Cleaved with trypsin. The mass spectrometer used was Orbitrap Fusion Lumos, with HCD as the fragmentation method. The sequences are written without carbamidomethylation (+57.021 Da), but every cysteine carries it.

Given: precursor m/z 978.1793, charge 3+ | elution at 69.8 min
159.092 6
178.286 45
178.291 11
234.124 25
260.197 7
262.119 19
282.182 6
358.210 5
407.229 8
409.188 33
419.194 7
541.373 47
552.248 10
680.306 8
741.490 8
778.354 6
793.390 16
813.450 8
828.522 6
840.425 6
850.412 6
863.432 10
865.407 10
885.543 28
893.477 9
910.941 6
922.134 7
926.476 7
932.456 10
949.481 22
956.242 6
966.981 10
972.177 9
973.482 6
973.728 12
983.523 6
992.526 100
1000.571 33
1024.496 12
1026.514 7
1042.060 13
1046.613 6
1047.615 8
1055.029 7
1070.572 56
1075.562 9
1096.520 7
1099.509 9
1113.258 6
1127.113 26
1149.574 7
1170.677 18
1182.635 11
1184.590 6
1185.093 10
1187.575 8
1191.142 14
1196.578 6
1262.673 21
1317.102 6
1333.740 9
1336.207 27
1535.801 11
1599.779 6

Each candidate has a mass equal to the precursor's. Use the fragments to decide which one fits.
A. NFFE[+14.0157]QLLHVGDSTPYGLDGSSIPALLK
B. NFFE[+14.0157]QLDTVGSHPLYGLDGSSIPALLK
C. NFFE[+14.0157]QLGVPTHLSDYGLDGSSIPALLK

The answer is C. b and y ion matches: 23 for A, 23 for B and 29 for C.

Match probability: 0.90
Ion assignments: 260.197 -> y(2) +LK; 541.373 -> y(5) +PAL; 741.490 -> y(7) +SI; 828.522 -> y(8) +S; 885.543 -> y(9) +G; 1000.571 -> y(10) +D; 1170.677 -> y(12) +GL; 1333.740 -> y(13) +Y; 1535.801 -> y(15) +SD; 893.477 -> y(17)^2 +HL; 992.526 -> y(19)^2 +PT; 1042.060 -> y(20)^2 +V; 1070.572 -> y(21)^2 +G; 1127.113 -> y(22)^2 +L; 1191.142 -> y(23)^2 +Q; 1262.673 -> y(24)^2 +E[+14.0157]; 1336.207 -> y(25)^2 +F; 262.119 -> b(2) +NF; 409.188 -> b(3) +F; 552.248 -> b(4) +E[+14.0157]; 680.306 -> b(5) +Q; 793.390 -> b(6) +L; 850.412 -> b(7) +G; 949.481 -> b(8) +V; 1599.779 -> b(14); 966.981 -> b(17)^2 +YGL; 1024.496 -> b(18)^2 +D; 1096.520 -> b(20)^2 +GS; 1196.578 -> b(22)^2 +SI; 1182.635 -> y(23)-NH3^2; 932.456 -> b(8)-NH3; 1187.575 -> b(22)-H2O^2; 234.124 -> a(2); 972.177 -> prec-H2O^3; 282.182 -> int. IPA; 419.194 -> int. FE[+14.0157]Q